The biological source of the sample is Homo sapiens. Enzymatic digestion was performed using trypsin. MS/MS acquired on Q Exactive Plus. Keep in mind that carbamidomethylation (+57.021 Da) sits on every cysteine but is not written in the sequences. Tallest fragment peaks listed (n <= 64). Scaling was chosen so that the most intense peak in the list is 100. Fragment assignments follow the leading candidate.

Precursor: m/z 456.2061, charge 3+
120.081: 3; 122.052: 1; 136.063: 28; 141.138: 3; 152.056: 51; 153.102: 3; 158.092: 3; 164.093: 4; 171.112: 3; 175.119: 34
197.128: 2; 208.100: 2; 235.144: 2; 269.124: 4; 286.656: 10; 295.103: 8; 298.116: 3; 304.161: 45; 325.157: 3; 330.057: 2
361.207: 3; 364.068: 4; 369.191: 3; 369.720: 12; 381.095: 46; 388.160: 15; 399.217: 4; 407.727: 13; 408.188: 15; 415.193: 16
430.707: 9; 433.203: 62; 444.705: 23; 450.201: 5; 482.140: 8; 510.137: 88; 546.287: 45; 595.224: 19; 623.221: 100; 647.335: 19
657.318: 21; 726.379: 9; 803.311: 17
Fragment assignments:
175.119,y1
304.161,y2
433.203,y3
546.287,y4
647.335,y5
381.095,b2
510.137,b3
623.221,b4
158.092,y1-17
415.193,y3-18
208.100,y3-18^2
726.379,y6-18
803.311,b6-18
482.140,a3
595.224,a4
450.201,precursor-18^3
Likeliest peptide: Y[Phospho]HELPTLEER (confidence 0.99)
PTMs: phosphorylation on Y1; Molecular formula: C57H88N15O22P; Calculated monoisotopic mass: 1365.5966 Da; Share of listed intensity explained: 67%; Bond coverage: 8 of 9; Protein's organism: Homo sapiens; Precursor neutral mass: 1365.596 Da